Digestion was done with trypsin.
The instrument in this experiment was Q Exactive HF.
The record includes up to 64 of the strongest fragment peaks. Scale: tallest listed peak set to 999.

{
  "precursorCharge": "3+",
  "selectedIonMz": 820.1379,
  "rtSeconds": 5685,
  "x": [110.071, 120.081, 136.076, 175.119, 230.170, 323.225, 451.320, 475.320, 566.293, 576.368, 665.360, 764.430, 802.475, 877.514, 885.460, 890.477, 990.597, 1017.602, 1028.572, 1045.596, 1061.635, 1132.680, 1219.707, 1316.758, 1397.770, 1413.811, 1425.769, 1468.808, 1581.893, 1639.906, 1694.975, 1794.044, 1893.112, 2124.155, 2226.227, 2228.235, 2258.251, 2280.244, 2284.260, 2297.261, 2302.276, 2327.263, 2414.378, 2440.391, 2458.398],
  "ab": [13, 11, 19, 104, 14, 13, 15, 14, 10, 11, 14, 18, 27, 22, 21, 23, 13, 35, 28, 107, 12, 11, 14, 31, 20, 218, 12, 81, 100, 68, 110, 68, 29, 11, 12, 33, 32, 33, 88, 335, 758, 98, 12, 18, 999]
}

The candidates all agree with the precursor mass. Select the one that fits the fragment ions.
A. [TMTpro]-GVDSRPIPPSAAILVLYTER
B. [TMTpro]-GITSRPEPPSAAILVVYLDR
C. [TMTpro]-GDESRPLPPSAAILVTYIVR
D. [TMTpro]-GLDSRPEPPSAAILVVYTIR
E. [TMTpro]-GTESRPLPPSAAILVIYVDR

B
Matches among the b and y ions: 2 for A, 21 for B, 2 for C, 3 for D and 17 for E.

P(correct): 0.99
Fragment assignments: 136.076 (imm(Y)), 175.119 (y1), 475.320 (b2), 566.293 (y4), 576.368 (b3), 665.360 (y5), 764.430 (y6), 802.475 (b5-NH3), 877.514 (y7), 990.597 (y8), 1017.602 (a7), 1045.596 (b7), 1061.635 (y9), 1132.680 (y10), 1219.707 (y11), 1316.758 (y12), 1397.770 (b11), 1413.811 (y13), 1468.808 (b12), 1581.893 (b13), 1639.906 (y15), 1694.975 (b14), 1794.044 (b15), 1893.112 (b16), 2458.398 (prec)